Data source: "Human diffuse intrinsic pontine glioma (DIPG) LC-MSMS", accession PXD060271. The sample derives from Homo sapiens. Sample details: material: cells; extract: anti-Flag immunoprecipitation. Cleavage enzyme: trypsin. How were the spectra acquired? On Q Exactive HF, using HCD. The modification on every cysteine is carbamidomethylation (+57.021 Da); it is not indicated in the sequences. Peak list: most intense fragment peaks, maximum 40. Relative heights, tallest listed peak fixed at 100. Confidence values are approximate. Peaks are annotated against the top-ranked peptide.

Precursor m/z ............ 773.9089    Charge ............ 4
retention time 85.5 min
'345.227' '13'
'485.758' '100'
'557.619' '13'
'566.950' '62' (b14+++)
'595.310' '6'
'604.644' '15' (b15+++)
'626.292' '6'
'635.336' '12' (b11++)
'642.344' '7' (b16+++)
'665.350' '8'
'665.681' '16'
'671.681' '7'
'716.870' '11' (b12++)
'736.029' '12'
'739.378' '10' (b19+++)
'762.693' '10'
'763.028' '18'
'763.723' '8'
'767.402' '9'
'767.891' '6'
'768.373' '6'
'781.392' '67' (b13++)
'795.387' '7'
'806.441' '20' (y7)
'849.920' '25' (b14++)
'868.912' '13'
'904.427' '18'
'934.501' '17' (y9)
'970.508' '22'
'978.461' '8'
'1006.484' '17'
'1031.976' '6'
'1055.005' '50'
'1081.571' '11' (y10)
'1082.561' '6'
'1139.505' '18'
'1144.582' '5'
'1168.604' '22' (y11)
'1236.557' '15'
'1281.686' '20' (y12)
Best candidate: RGEGRPLEVFQYEHILSFGAPLANTYK
Confidence: 90%
Molecular formula: C142H214N38O40; Calculated monoisotopic mass: 3091.5880 Da; Backbone bonds with an ion: 10 of 26; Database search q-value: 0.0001; Precursor neutral mass: 3091.606 Da; Order not fixed by the main ion series: R1-Q11, P21-K27